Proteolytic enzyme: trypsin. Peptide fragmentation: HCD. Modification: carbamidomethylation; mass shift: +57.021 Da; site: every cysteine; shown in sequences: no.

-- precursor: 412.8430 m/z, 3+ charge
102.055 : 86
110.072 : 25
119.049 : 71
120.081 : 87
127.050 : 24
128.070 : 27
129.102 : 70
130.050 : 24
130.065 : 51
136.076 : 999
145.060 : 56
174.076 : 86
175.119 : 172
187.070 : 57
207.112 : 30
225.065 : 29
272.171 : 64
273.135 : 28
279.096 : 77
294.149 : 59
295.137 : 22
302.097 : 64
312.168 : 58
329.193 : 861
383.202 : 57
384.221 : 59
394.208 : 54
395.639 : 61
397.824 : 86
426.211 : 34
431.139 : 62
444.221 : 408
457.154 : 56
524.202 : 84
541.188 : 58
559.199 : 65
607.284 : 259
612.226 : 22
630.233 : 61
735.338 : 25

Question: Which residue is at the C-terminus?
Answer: Arginine [R].

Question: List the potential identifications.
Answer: DGEEAGAYDGPR
Chance of being right: 99%

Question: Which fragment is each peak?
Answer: y1+ 175.119; y2+ 272.171; y3+ 329.193; y4+ 444.221; y5+ 607.284; y7+ 735.338; b3+ 302.097; b4+ 431.139; b6+ 559.199; b7+ 630.233; y3-NH3+ 312.168; y4-H2O+ 426.211; y5-H2O++ 295.137; b6-H2O+ 541.188; b7-H2O+ 612.226; a2+ 145.060; int(GE) 187.070; int(YD) 279.096; E immonium 102.055; Y immonium 136.076

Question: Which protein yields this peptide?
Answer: Protein disulfide-isomerase A3 (PDIA3, P30101), residues 108 to 119.

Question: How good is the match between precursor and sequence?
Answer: The calculated m/z equals 412.8424; accordingly, the error equals +1.4 ppm.

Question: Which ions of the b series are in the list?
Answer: b3, b4, b6 and b7.

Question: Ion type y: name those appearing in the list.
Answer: y1, y2, y3, y4, y5 and y7.